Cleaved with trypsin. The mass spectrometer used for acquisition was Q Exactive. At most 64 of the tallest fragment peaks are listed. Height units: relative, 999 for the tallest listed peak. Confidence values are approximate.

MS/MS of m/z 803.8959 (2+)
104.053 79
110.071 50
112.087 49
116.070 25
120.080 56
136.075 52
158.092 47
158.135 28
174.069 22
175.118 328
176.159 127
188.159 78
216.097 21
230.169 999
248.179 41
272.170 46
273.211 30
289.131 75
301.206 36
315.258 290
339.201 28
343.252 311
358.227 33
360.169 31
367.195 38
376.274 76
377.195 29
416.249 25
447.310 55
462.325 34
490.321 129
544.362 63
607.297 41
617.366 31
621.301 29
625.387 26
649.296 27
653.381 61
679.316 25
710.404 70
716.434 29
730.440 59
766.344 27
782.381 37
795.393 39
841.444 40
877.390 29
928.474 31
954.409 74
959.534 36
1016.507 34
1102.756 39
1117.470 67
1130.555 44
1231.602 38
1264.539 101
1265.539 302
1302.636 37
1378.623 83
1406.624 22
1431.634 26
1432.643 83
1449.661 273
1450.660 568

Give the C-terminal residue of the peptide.
The residue is arginine (R).

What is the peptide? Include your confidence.
* (tmt)-IFYGMSSNTAMR - 99%

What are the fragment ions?
104.053 imm M; 112.087 imm R-NH3; 120.080 imm F; 136.075 imm Y; 158.092 y1-NH3; 175.118 y1; 230.169 cleaved tag; 289.131 y2-NH3; 315.258 a1; 343.252 b1; 360.169 y3-NH3; 377.195 y3; 462.325 a2; 490.321 b2; 625.387 a3; 653.381 b3; 679.316 y6; 710.404 b4; 766.344 y7; 841.444 b5; 928.474 b6; 954.409 y9; 1117.470 y10; 1264.539 y11

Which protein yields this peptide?
GMP reductase (NEMVEDRAFT_v1g227565, A7SWU4), residues 267 to 278.

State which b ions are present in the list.
b1, b2, b3, b4, b5 and b6.

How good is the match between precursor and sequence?
Expected m/z 803.8996; deviation -4.6 ppm.

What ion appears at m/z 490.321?
The signal at m/z 490.321 is annotated b2: the first 2 residues (IF), charge 1+.